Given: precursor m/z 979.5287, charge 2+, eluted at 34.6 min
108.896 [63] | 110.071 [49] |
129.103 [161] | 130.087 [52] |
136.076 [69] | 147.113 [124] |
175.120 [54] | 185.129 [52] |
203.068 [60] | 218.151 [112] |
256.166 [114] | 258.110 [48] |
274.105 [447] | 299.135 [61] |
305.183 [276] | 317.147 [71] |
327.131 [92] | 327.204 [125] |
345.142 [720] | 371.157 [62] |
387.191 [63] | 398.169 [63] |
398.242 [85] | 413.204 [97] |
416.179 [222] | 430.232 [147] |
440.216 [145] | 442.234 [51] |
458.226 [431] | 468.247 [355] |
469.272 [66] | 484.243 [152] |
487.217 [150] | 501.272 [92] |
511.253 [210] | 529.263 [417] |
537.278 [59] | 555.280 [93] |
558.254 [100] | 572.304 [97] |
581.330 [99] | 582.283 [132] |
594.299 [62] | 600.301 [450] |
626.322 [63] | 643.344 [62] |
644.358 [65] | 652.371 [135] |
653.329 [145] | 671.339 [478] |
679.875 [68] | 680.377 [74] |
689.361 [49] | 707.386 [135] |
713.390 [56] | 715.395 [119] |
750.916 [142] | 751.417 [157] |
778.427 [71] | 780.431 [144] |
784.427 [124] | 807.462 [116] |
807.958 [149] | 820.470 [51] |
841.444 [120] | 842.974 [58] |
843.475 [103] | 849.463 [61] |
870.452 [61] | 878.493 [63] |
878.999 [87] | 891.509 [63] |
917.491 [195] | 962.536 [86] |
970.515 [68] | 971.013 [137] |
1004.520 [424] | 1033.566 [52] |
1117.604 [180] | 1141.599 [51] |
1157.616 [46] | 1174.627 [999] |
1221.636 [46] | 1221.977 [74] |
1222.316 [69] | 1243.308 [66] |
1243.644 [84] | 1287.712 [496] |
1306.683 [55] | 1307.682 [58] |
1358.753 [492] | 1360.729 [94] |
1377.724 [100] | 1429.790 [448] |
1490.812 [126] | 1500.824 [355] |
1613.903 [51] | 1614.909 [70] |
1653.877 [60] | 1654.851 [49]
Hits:
#1 SDAALAAALGLSHQAIYSAK [0.99]
Modified residues: none; Chemical formula: C86H140N24O28; Precursor mass error: +8.1 ppm; Observed mass: 1957.043 Da
Fragment annotation: 147.113 y1; 218.151 y2; 305.183 y3; 468.247 y4; 581.330 y5; 652.371 y6; 780.431 y7; 917.491 y8; 1004.520 y9; 1117.604 y10; 1174.627 y11; 1287.712 y12; 644.358 y12 2+; 1358.753 y13; 679.875 y13 2+; 1429.790 y14; 715.395 y14 2+; 1500.824 y15; 750.916 y15 2+; 1613.903 y16; 807.462 y16 2+; 842.974 y17 2+; 878.493 y18 2+; 203.068 b2; 274.105 b3; 345.142 b4; 458.226 b5; 529.263 b6; 600.301 b7; 671.339 b8; 784.427 b9; 841.444 b10; 1306.683 b14; 1377.724 b15; 689.361 b15 2+; 1490.812 b16; 1653.877 b17; 129.103 y1-H2O; 130.087 y1-NH3; 327.131 b4-H2O; 440.216 b5-H2O; 511.253 b6-H2O; 582.283 b7-H2O; 653.329 b8-H2O; 317.147 a4; 430.232 a5; 501.272 a6; 572.304 a7; 643.344 a8; 970.515 prec-H2O 2+; 971.013 prec-NH3 2+; 185.129 int AL; 256.166 int AAL; 258.110 int DAA; 327.204 int AALA; 110.071 imm. H; 136.076 imm. Y; 680.377 y13 2+ isotope; 751.417 y15 2+ isotope; 807.958 y16 2+ isotope; 843.475 y17 2+ isotope; 878.999 y18 2+ isotope; 1307.682 b14 isotope; 1614.909 y16 isotope

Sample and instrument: Organisms in this study: Nitratidesulfovibrio vulgaris str. Hildenborough and Methanococcus maripaludis S2. The sample: material: whole cells; medium: CCMA medium, anaerobic, 37 °C; time: stationary phase. Proteins were subjected to digestion with trypsin. These are HCD spectra acquired on Orbitrap Exploris 480.